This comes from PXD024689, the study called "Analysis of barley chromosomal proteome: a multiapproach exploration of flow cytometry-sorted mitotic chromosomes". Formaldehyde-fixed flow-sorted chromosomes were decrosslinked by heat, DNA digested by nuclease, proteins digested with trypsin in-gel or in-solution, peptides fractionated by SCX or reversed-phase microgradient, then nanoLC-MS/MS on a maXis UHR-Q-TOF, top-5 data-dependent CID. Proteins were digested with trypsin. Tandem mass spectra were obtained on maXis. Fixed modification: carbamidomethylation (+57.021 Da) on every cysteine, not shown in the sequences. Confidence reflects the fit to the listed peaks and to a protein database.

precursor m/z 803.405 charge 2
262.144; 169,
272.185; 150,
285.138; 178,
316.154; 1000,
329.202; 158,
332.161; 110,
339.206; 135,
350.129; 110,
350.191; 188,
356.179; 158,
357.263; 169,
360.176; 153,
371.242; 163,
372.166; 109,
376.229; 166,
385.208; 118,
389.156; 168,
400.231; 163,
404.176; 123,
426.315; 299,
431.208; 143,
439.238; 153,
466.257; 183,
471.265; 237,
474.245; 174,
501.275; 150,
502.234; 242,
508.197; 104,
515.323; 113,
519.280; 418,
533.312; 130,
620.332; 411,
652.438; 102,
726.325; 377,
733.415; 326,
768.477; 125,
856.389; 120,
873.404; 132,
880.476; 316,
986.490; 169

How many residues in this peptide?
A total of 14 residues.

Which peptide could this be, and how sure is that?
SLDWSHFLTGSLDK (99%)

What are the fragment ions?
y2 = 262.14, int HF = 285.14, b3 = 316.15, y5-H2O = 501.28, b4 = 502.23, y5 = 519.28, y6 = 620.33, b6 = 726.33, y7 = 733.42, b7 = 873.40, y8 = 880.48, b8 = 986.49

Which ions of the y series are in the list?
y2, y5, y6, y7 and y8.

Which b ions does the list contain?
b3, b4, b6, b7 and b8.